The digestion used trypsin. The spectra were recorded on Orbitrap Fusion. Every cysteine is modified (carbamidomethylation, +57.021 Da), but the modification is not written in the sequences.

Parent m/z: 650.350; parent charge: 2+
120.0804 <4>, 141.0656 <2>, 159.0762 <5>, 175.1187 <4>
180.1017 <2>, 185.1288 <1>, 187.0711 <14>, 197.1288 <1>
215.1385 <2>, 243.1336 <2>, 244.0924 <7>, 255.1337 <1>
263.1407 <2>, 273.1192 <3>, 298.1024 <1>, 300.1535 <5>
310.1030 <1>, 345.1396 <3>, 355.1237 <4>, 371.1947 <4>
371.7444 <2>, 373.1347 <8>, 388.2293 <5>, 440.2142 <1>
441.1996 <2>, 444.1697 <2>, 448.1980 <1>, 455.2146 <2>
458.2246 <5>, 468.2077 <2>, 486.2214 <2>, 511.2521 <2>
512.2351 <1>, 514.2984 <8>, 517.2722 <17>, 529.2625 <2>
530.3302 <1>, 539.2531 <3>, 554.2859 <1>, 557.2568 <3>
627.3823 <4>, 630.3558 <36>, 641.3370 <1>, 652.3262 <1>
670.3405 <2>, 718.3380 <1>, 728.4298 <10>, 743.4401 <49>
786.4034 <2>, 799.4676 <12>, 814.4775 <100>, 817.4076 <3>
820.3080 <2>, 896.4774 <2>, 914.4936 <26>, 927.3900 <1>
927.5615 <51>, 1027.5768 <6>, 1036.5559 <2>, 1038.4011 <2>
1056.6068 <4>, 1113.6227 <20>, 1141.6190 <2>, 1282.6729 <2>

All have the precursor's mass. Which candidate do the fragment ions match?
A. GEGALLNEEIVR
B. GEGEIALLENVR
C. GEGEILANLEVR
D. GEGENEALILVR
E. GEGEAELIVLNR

Select B (GEGEIALLENVR).

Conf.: 99%
Peak labels: 175.1187 (y_1); 388.2293 (y_3); 517.2722 (y_4); 630.3558 (y_5); 743.4401 (y_6); 814.4775 (y_7); 927.5615 (y_8); 1056.6068 (y_9); 1113.6227 (y_10); 187.0711 (b_2); 244.0924 (b_3); 373.1347 (b_4); 486.2214 (b_5); 557.2568 (b_6); 670.3405 (b_7); 355.1237 (b_4-H2O); 468.2077 (b_5-H2O); 652.3262 (b_7-H2O); 159.0762 (a_2); 345.1396 (a_4); 458.2246 (a_5); 529.2625 (a_6); 641.3370 (prec-H2O(2+)); 185.1288 (int. IA); 215.1385 (int. EI-CO); 243.1336 (int. EI); 300.1535 (int. GEI); 371.1947 (int. GEIA)